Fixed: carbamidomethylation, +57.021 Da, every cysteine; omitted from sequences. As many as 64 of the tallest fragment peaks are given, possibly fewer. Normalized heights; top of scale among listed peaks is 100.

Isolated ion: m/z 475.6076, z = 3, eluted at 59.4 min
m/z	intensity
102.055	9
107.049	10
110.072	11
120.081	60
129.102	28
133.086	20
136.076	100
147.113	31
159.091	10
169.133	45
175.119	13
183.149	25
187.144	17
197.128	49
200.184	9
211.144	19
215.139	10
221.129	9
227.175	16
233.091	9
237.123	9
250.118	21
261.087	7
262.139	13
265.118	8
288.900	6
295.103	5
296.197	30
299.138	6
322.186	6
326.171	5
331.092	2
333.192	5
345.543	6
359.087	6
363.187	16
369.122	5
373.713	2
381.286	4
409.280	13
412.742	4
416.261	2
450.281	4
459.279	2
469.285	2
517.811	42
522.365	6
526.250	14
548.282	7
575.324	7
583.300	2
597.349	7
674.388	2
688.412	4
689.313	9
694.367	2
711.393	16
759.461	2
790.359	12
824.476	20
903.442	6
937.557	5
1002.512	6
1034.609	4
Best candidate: IIPVVITYYTDK
How sure: almost certain
Error: +3.3 ppm | Bond coverage: 9 of 11 | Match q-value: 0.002 | Neutral mass: 1423.801 Da | Residues whose order the peaks leave open: P3-V4
Identified fragments: imm. Y at 136.076; y1 at 147.113; PVV internal at 296.197; y1-18 at 129.102; y3 at 363.187; b2 at 227.175; y4 at 526.250; IPVV internal at 409.280; y2 at 262.139; y6 at 790.359; y5 at 689.313; y8 at 1002.512; b5 at 522.365; y7 at 903.442

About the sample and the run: The protein sample was treated with trypsin for digestion. Instrument of acquisition: Q Exactive HF.